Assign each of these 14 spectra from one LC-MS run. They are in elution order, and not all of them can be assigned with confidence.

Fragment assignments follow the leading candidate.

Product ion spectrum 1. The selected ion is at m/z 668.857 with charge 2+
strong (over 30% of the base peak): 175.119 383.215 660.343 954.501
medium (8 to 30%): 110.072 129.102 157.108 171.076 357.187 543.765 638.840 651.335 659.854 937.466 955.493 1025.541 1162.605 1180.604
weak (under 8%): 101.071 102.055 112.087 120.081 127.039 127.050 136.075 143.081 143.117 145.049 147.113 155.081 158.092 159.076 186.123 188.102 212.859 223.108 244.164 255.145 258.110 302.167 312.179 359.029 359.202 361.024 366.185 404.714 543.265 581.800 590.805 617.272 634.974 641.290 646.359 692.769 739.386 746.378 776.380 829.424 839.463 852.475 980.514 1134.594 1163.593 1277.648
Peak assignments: 101.071 -> imm. Q; 102.055 -> imm. E; 110.072 -> imm. H; 112.087 -> imm. R-NH3; 157.108 -> y1-H2O; 158.092 -> y1-NH3; 175.119 -> y1; 258.110 -> internal EQ; 312.179 -> y2; 357.187 -> b3; 366.185 -> y3-NH3; 383.215 -> y3; 581.800 -> b10(2+); 590.805 -> y10(2+); 659.854 -> parent-H2O(2+); 660.343 -> parent-NH3(2+); 739.386 -> y6; 839.463 -> b7; 852.475 -> y7; 937.466 -> b8-NH3; 954.501 -> b8; 980.514 -> y8; 1025.541 -> b9; 1134.594 -> a10; 1162.605 -> b10; 1163.593 -> y10-NH3; 1180.604 -> y10
Hits:
#1 RAEQLLQDAHR (prob. 0.99)
Calculated mass: 1335.7007 Da; Bond coverage: 8 of 10

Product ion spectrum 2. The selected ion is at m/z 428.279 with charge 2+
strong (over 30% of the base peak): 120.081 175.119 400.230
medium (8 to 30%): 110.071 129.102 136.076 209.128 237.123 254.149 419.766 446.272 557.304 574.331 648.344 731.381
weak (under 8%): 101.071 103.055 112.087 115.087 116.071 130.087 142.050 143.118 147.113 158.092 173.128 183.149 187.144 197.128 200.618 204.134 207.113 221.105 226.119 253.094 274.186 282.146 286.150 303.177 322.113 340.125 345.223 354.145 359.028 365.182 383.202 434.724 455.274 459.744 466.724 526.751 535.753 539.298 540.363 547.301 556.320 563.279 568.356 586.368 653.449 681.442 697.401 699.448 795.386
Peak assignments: 112.087 -> imm. R-NH3; 158.092 -> y1-NH3; 175.119 -> y1; 419.766 -> parent-NH3(2+); 455.274 -> b4; 540.363 -> a5; 568.356 -> b5; 586.368 -> y5; 653.449 -> a6; 681.442 -> b6; 699.448 -> y6
Hits:
#1 RLANLIR (prob. 0.90)
Calculated mass: 854.5450 Da; Bond coverage: 5 of 6
Apparently also in the isolation window: FSDHM[Oxidation]TFPQR (3+), giving 303.177 -> y2; 400.230 -> y3; 547.301 -> y4; 648.344 -> y5; 795.386 -> y6

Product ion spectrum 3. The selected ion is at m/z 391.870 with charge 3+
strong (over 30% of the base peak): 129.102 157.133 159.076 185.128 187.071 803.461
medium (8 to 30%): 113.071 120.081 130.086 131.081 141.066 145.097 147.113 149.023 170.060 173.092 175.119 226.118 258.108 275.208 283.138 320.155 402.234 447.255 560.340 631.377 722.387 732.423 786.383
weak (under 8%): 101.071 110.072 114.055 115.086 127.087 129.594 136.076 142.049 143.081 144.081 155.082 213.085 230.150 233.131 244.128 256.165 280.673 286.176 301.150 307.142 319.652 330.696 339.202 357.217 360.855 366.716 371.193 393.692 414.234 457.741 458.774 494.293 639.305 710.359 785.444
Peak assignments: 120.081 -> imm. F; 129.102 -> y1-H2O; 130.086 -> y1-NH3; 131.081 -> a2; 141.066 -> b2-H2O; 147.113 -> y1; 159.076 -> b2; 371.193 -> b4-NH3; 393.692 -> y6(2+); 457.741 -> y7(2+); 722.387 -> y6-CH4SO; 786.383 -> y6
Hits:
#1 GTTKPM[Oxidation]FTFK (prob. 0.90)
Calculated mass: 1172.5900 Da; Bond coverage: 4 of 9
Apparently also in the isolation window: DAALATALGDKK (3+), giving 187.071 -> b2; 258.108 -> b3; 275.208 -> y2; 447.255 -> y4; 560.340 -> y5; 631.377 -> y6; 732.423 -> y7; 803.461 -> y8

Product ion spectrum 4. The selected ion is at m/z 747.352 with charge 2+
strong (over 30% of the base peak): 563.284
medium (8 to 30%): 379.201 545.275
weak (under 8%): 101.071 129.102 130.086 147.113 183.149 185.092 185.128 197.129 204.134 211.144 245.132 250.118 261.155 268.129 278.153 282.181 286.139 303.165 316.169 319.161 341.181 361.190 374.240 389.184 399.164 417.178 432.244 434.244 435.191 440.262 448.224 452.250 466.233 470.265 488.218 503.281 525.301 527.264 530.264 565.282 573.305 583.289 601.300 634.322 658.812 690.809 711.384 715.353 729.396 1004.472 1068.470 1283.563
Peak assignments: 101.071 -> imm. Q; 129.102 -> y1-H2O; 130.086 -> y1-NH3; 147.113 -> y1; 183.149 -> a2; 211.144 -> b2; 261.155 -> y2; 374.240 -> y3; 503.281 -> y4; 658.812 -> y12-CH4SO(2+); 690.809 -> y12(2+); 715.353 -> parent-CH4SO(2+); 1004.472 -> y9-CH4SO; 1068.470 -> y9; 1283.563 -> y11
Hits:
#1 LPSQSEM[Oxidation]MAEINK (prob. 0.55)
#2 LPSQSEMM[Oxidation]AEINK (prob. 0.35)
Too few site-determining ions to place the modification firmly.

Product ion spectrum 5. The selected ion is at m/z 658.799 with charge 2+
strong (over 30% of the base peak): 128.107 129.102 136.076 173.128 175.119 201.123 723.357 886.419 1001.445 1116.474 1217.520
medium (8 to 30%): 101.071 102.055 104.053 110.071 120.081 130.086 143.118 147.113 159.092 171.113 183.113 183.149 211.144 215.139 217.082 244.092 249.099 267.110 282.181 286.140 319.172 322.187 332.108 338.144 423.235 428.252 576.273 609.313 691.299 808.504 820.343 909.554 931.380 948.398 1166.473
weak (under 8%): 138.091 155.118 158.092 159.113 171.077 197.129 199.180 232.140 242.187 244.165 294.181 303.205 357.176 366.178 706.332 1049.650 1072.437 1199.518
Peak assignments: 120.081 -> imm. F; 136.076 -> imm. Y; 158.092 -> y1-NH3; 159.092 -> imm. W; 173.128 -> a2; 175.119 -> y1; 183.113 -> b2-H2O; 201.123 -> b2; 217.082 -> internal TD; 322.187 -> y2; 332.108 -> internal TDD; 423.235 -> y3; 609.313 -> y4; 706.332 -> y5-NH3; 723.357 -> y5; 886.419 -> y6; 1001.445 -> y7; 1116.474 -> y8; 1199.518 -> y9-H2O; 1217.520 -> y9
Hits:
#1 VTDDYNWTFR (prob. 0.99)
Calculated mass: 1315.5833 Da; Bond coverage: 9 of 9

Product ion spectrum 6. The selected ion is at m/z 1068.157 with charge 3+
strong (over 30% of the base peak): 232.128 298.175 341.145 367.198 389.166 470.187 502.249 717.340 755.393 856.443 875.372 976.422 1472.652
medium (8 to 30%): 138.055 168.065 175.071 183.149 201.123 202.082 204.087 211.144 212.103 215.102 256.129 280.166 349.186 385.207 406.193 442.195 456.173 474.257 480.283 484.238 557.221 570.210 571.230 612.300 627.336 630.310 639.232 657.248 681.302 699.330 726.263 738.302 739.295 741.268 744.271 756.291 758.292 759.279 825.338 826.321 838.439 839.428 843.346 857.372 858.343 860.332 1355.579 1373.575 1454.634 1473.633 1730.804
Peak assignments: 175.071 -> b2; 215.102 -> y2-NH3; 232.128 -> y2; 256.129 -> b3-H2O; 280.166 -> internal PLS-H2O; 298.175 -> internal PLS; 341.145 -> internal PNE; 385.207 -> internal PLSS; 389.166 -> b4; 406.193 -> y4; 442.195 -> internal QSPE; 456.173 -> internal PEGGD; 470.187 -> internal PNEE; 474.257 -> a5; 484.238 -> b5-H2O; 502.249 -> b5; 557.221 -> internal PNEES; 612.300 -> b6-H2O; 627.336 -> internal PLSSIE; 630.310 -> b6; 699.330 -> b7-H2O; 717.340 -> b7; 857.372 -> y8-H2O; 858.343 -> y8-NH3; 875.372 -> y8; 976.422 -> y9; 1355.579 -> b14-H2O; 1373.575 -> b14; 1454.634 -> b15-H2O; 1472.652 -> b15; 1730.804 -> y16
Hits:
#1 SSVDIQSPEGGDNSVPLSSIEQTPNEESSNV (prob. 0.90)
Calculated mass: 3201.4433 Da; Bond coverage: 11 of 30

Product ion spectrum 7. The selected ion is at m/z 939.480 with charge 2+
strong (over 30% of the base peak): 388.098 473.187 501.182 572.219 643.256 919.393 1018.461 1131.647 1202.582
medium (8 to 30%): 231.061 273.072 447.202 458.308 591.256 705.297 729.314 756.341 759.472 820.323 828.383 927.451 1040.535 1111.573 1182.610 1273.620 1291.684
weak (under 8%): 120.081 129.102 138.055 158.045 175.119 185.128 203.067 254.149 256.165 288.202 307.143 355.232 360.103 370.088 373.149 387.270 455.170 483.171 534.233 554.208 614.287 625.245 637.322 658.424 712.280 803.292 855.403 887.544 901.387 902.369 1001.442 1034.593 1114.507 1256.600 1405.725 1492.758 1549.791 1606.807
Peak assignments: 120.081 -> imm. F; 175.119 -> y1; 254.149 -> b3-H2O; 288.202 -> y2; 387.270 -> y3; 458.308 -> y4; 658.424 -> y6; 759.472 -> y7; 1034.593 -> y9; 1131.647 -> y10; 1291.684 -> y11; 1405.725 -> y12; 1492.758 -> y13; 1549.791 -> y14; 1606.807 -> y15
Hits:
#1 GTLGGSNC[Carbamidomethyl]PFQTTVAVLR (prob. 0.90)
Calculated mass: 1876.9465 Da; Bond coverage: 13 of 17

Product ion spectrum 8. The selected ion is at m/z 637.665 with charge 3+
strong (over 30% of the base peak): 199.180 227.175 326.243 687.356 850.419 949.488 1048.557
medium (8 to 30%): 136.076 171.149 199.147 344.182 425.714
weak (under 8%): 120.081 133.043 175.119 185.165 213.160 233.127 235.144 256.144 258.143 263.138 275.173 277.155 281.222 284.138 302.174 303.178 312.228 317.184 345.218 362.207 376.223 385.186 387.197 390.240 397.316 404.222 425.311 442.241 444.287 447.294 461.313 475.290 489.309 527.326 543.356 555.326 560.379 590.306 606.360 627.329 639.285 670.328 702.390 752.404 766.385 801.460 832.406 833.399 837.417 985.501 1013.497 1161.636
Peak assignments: 120.081 -> imm. F; 133.043 -> imm. C(cam); 258.143 -> y2-NH3; 275.173 -> y2; 442.241 -> b4; 527.326 -> a5; 555.326 -> b5; 606.360 -> y5; 670.328 -> y12-NH3(2+); 702.390 -> b6; 766.385 -> y6; 801.460 -> b7; 837.417 -> y7; 985.501 -> b9-H2O
Hits:
#1 RGDIIFVDSAAC[Carbamidomethyl]FAIQK (prob. 0.90)
Calculated mass: 1909.9720 Da; Bond coverage: 8 of 16
Apparently also in the isolation window: LLVVYPWTQR (2+), giving 175.119 -> y1; 227.175 -> b2; 303.178 -> y2; 326.243 -> b3; 404.222 -> y3; 425.311 -> b4; 590.306 -> y4; 687.356 -> y5; 850.419 -> y6; 949.488 -> y7; 1048.557 -> y8; 1161.636 -> y9

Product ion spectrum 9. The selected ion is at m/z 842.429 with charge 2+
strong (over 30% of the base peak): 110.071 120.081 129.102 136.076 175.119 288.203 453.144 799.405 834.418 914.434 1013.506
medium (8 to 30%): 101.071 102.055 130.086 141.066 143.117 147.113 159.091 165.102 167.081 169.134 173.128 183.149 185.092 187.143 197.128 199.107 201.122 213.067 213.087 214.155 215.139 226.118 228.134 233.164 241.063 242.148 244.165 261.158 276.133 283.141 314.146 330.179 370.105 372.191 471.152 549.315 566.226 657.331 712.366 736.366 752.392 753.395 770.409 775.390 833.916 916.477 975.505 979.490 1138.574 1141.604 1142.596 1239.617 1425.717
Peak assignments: 101.071 -> imm. Q; 120.081 -> imm. F; 136.076 -> imm. Y; 175.119 -> y1; 288.203 -> y2; 372.191 -> b3; 549.315 -> y5; 712.366 -> y6; 753.395 -> b7-NH3; 770.409 -> b7; 799.405 -> y7; 833.916 -> parent-NH3(2+); 834.418 -> parent-NH3(2+)+i; 914.434 -> y8; 1013.506 -> y9; 1141.604 -> y10
Hits:
#1 [Gln->pyro-Glu]-QFLGNKVDSYGGFLR (prob. 0.99)
Calculated mass: 1682.8417 Da; Bond coverage: 9 of 14

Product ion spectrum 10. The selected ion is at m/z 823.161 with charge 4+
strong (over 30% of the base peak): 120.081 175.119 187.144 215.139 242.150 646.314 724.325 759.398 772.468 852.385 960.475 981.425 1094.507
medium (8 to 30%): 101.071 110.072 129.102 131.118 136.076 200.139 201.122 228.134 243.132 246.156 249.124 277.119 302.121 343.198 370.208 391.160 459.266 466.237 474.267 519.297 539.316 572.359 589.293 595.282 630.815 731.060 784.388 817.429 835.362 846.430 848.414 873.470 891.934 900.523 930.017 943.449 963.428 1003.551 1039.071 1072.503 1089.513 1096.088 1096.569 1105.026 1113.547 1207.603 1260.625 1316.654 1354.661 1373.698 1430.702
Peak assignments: 101.071 -> imm. Q; 175.119 -> y1; 187.144 -> a2; 215.139 -> b2; 246.156 -> y2; 343.198 -> b3; 474.267 -> y4; 539.316 -> b5-H2O; 589.293 -> y5; 646.314 -> y6; 759.398 -> y7; 846.430 -> y8; 943.449 -> y9-NH3; 960.475 -> y9; 1089.513 -> y10; 1316.654 -> y12
Hits:
#1 TLQTLEIDLDSM[Oxidation]KNQNINLENSLGDVEAR (prob. 0.90)
Calculated mass: 3288.6144 Da; Bond coverage: 12 of 28

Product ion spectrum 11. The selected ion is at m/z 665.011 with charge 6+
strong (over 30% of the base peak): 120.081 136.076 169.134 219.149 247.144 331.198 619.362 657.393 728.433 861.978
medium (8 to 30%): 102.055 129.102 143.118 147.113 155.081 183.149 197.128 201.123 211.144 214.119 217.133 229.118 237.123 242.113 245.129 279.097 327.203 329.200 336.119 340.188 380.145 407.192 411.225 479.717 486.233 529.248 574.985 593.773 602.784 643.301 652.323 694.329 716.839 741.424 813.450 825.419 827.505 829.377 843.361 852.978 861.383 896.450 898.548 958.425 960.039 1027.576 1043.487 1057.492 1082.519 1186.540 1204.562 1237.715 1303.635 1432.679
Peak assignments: 102.055 -> imm. E; 120.081 -> imm. F; 129.102 -> y1-H2O; 136.076 -> imm. Y; 147.113 -> y1; 155.081 -> internal GP; 169.134 -> internal VP-CO; 183.149 -> internal PL-CO; 197.128 -> internal VP; 201.123 -> internal VT; 211.144 -> internal PL; 217.133 -> internal PF-CO; 219.149 -> a2; 229.118 -> internal EV; 242.113 -> internal PGS; 245.129 -> internal PF; 247.144 -> b2; 279.097 -> internal YD; 327.203 -> internal PTK; 329.200 -> y6(2+); 331.198 -> y3; 336.119 -> internal YDG; 340.188 -> internal PLE; 380.145 -> internal TYD; 411.225 -> internal PLEA; 486.233 -> internal PGSPF; 574.985 -> y17(3+); 593.773 -> b10-H2O(2+); 602.784 -> b10(2+); 619.362 -> y12(2+); 652.323 -> b11(2+); 657.393 -> y6; 716.839 -> b12(2+); 728.433 -> y7; 741.424 -> y14(2+); 813.450 -> y16(2+); 827.505 -> y8; 852.978 -> y17-H2O(2+); 861.978 -> y17(2+); 898.548 -> y9; 960.039 -> y19(2+); 1027.576 -> y10; 1082.519 -> b19(2+); 1186.540 -> b10-H2O; 1204.562 -> b10; 1237.715 -> y12; 1303.635 -> b11; 1432.679 -> b12
Hits:
#1 FVPREEGPYEVEVTYDGVPVPGSPFPLEAVAPTKPSK (prob. 0.90)
Calculated mass: 3984.0197 Da; Bond coverage: 17 of 36

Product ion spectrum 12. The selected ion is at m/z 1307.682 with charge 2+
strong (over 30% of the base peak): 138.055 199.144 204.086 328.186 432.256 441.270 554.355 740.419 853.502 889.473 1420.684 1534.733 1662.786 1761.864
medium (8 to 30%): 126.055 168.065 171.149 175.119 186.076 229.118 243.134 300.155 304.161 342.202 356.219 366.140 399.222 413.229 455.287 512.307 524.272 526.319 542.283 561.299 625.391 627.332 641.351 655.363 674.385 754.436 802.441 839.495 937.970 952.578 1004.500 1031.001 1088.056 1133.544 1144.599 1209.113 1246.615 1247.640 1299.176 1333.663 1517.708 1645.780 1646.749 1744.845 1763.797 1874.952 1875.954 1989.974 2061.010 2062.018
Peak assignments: 171.149 -> a2; 175.119 -> y1; 199.144 -> b2; 229.118 -> internal VE; 243.134 -> internal EL; 300.155 -> internal LAD; 304.161 -> y2; 328.186 -> b3; 342.202 -> internal VEL; 356.219 -> internal ELL; 399.222 -> internal ADIV; 432.256 -> y3; 441.270 -> b4; 455.287 -> internal VELL; 554.355 -> b5; 561.299 -> y4; 625.391 -> b6; 674.385 -> y5; 740.419 -> b7; 802.441 -> y6; 853.502 -> b8; 889.473 -> y7; 937.970 -> y16(2+); 952.578 -> b9; 1004.500 -> y8; 1031.001 -> y18(2+); 1133.544 -> y9; 1246.615 -> y10; 1299.176 -> parent-NH3(2+); 1333.663 -> y11; 1420.684 -> y12; 1517.708 -> y13-NH3; 1534.733 -> y13; 1662.786 -> y14; 1744.845 -> y15-NH3; 1761.864 -> y15; 1874.952 -> y16; 1875.954 -> y16+i; 1989.974 -> y17; 2061.010 -> y18; 2062.018 -> y18+i
Hits:
#1 VVELLADIVQNSSLEDSQIEKER (prob. 0.99)
Calculated mass: 2613.3497 Da; Bond coverage: 21 of 22

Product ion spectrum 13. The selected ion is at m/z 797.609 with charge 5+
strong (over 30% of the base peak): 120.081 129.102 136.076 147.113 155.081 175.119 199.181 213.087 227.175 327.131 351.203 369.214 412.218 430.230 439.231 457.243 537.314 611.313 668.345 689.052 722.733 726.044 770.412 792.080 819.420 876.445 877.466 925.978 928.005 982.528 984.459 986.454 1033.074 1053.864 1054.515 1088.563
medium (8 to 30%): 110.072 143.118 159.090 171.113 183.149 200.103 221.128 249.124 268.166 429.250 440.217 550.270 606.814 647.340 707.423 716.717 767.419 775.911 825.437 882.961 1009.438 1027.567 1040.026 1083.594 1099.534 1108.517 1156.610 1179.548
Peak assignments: 110.072 -> imm. H; 120.081 -> imm. F; 175.119 -> y1; 200.103 -> b2; 268.166 -> internal GIP; 327.131 -> b4-NH3; 369.214 -> internal PGLT; 439.231 -> b5-H2O; 440.217 -> b5-NH3; 457.243 -> b5; 611.313 -> b7; 647.340 -> y10(2+); 668.345 -> y5; 726.044 -> y19(3+); 767.419 -> y6; 775.911 -> y13(2+); 819.420 -> y14(2+); 825.437 -> b9; 876.445 -> y15(2+); 925.978 -> y16(2+); 982.528 -> y17(2+); 1027.567 -> y8; 1040.026 -> y18(2+); 1053.864 -> y28(3+); 1088.563 -> y19(2+); 1156.610 -> y9
Hits:
#1 QASGIPGLTPTEEKDGNLPDIVNSGSLHEFLVNLHER (prob. 0.90)
Calculated mass: 3983.0025 Da; Bond coverage: 17 of 36

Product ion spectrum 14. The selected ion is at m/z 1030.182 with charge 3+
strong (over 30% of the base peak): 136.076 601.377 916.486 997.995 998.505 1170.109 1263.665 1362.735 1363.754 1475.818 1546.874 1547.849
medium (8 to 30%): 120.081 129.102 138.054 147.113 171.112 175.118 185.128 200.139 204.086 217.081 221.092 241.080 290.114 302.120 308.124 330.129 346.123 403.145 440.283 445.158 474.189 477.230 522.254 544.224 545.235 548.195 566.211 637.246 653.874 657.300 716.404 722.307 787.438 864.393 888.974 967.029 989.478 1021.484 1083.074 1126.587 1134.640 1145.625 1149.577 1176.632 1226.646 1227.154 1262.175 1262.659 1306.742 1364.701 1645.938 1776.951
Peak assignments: 120.081 -> imm. F; 136.076 -> imm. Y; 171.112 -> internal VA; 175.118 -> y1; 185.128 -> internal AL; 217.081 -> internal SE; 221.092 -> b2; 290.114 -> b3-H2O; 308.124 -> b3; 330.129 -> internal EEA; 346.123 -> internal SEE; 403.145 -> internal GSEE; 477.230 -> internal SFLE; 548.195 -> b5-H2O; 566.211 -> b5; 601.377 -> y5; 637.246 -> b6; 716.404 -> y6; 787.438 -> y7; 888.974 -> y16(2+); 916.486 -> y8; 967.029 -> y18(2+); 1083.074 -> y20(2+); 1126.587 -> y21(2+); 1170.109 -> y22(2+); 1176.632 -> y10; 1226.646 -> y23(2+); 1227.154 -> y23(2+)+i; 1262.175 -> y24(2+); 1263.665 -> y11; 1362.735 -> y12; 1475.818 -> y13; 1546.874 -> y14; 1645.938 -> y15; 1776.951 -> y16
Hits:
#1 YGSEEALSSTMGVMVALVSFLEADKNAIR (prob. 0.99)
Calculated mass: 3087.5257 Da; Bond coverage: 20 of 28

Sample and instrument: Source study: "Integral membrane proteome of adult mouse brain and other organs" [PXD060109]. Sample origin: Mus musculus. The sample: genotype: wild type; material: bladder; extract: integral membrane fraction (carbonate-extracted); time: adult. Digestion protease: trypsin.